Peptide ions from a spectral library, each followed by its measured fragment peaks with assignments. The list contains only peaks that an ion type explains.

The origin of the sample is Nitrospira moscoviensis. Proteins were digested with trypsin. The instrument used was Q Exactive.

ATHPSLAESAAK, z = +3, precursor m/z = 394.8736
84.045	26 (E-18 immonium)
84.081	36 (K-17 immonium)
86.097	100 (L/I immonium)
102.055	32 (E immonium)
110.071	73 (H immonium)
129.102	45 (y1-18)
130.086	17 (y1-17)
147.112	42 (y1)
218.149	31 (y2)
289.186	10 (y3)
310.149	18 (b3)
376.218	22 (y4)
494.230	16 (b5)
Est. probability: 99%